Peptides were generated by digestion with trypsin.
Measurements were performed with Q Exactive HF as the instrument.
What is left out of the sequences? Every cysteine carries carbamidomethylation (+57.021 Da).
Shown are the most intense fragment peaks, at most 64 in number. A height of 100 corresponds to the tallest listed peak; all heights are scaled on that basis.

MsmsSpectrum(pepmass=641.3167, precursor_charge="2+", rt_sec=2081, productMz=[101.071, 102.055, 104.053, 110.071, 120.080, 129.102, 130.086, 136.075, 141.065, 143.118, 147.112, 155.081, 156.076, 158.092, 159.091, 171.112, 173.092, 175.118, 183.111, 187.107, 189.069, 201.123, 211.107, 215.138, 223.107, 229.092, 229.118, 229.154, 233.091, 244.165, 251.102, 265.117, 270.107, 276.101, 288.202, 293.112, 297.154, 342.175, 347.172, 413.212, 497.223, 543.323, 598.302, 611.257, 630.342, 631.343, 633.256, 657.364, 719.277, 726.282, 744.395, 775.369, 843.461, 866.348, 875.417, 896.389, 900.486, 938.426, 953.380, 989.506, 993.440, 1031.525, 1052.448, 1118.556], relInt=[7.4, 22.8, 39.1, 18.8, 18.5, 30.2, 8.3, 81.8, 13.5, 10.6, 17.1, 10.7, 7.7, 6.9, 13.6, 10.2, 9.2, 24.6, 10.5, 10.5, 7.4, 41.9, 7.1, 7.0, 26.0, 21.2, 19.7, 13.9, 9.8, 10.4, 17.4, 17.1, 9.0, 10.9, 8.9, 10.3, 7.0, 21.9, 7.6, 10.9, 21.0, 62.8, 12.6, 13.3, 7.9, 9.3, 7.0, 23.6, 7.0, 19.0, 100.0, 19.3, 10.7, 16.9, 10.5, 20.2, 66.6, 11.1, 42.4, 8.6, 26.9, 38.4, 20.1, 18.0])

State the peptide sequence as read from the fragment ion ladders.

The precursor, m/z 641.3167 with charge state 2+, has neutral mass 1280.619 Da.

Beginning at water plus a proton (19.018), read the y ions from the C-terminus:
y1 175.118: +156.100 = R
y2 288.202: +113.084 = L/I
y(n) 543.323: +255.121 = residues left unassigned
y(n) 657.364: +114.041 = N
y(n) 744.395: +87.031 = S
y(n) 843.461: +99.066 = V
y(n) 900.486: +57.025 = G
y(n) 1031.525: +131.039 = M
y(n) 1118.556: +87.031 = S
Gap between the last y ion and the whole peptide (MH+): 163.07 = Y

So far the sequence reads YSMGVSN[gap 255.121]LR, with masses in place of the unread parts. Any L could be I.

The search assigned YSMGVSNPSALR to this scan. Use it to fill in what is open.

255.121: PSA, 255.122 by calculation
Its calculated mass is 1280.618 Da, and the precursor gives 1280.619.

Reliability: firm, 99%
Peak identities: 175.12 (y(1)), 288.20 (y(2)), 543.32 (y(5)), 657.36 (y(6)), 744.40 (y(7)), 843.46 (y(8)), 900.49 (y(9)), 1031.53 (y(10)), 1118.56 (y(11)), 251.10 (b(2)), 158.09 (y(1)-NH3), 233.09 (b(2)-H2O), 223.11 (a(2)), 187.11 (internal VS), 189.07 (internal MG), 276.10 (internal SMG), 104.05 (imm. M), 136.08 (imm. Y)